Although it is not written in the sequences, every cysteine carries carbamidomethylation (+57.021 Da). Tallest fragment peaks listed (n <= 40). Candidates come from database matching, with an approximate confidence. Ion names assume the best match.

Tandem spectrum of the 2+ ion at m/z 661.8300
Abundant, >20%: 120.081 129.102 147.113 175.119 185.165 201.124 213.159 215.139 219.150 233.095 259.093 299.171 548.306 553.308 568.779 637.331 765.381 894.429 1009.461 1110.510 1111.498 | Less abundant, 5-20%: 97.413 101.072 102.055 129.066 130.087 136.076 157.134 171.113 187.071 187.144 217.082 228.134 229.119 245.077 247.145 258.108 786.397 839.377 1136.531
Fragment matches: Q immonium at 101.072; E immonium at 102.055; Y immonium at 136.076; y1 at 175.119; a2 at 185.165; b2 at 213.159; y5 at 637.331; y6 at 765.381; y7 at 894.429; y8 at 1009.461; y9 at 1110.510
Call: VLTDEQYQ[Deamidated]AVR
Confidence in the match: 0.98
Explained intensity: 40%
Measured neutral mass: 1321.645 Da
Stretches of unproven order: V1-L2, Y7-V10

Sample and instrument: Derived from Homo sapiens. This study profiles the proteome of human erythropoiesis using erythroid cells cultured from umbilical cord blood, following protein expression across successive stages of erythroid differentiation with label-free quantification. This dataset is one of four experiments. Each culture day was fractionated into four SCX fractions and injected on a Q Exactive, some fractions more than once. Experimental condition: material: erythroid cells differentiated from umbilical cord blood; fraction: SCX fraction 2; method: label-free, Q Exactive. The peptides come from proteins digested with trypsin. Which fragmentation method? HCD.